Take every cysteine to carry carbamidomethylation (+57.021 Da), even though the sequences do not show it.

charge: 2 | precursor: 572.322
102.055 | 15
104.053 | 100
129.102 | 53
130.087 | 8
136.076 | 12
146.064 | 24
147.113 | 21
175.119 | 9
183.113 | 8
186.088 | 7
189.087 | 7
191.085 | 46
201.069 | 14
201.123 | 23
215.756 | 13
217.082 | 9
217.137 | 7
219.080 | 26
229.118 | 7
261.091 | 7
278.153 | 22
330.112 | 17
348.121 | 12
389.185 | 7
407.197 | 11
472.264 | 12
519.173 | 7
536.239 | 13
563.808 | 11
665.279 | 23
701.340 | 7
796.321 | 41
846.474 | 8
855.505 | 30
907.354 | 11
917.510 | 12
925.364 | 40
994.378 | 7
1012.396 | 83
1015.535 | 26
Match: KCGPNILVSR
How sure: 90%
PTMs: only the fixed ones
Elemental formula: C48H86N16O14S
Matched intensity: 9%
Protein match: Elongation factor-like GTPase 1 (Efl1, Q8C0D5)
Observed mass: 1142.629 Da
Order not fixed by the main ion series: G3-S9
Labelled peaks: 175.12 [y1], 563.81 [p-NH3^2+], 855.51 [y8], 1015.54 [y9]
Likely co-fragmented peptide: MSEMEEEMK, charge 2, m/z 572.22; its peaks: 147.11 [y1], 219.08 [b2], 278.15 [y2], 348.12 [b3], 407.20 [y3], 536.24 [y4], 665.28 [y5], 796.32 [y6], 925.36 [y7], 1012.40 [y8]

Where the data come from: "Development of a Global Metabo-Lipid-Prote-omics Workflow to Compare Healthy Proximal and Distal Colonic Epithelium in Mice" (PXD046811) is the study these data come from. The sample analysed here came from Mus musculus. The protein sample was treated with trypsin for digestion. Run on Q Exactive HF-X, fragmented with HCD.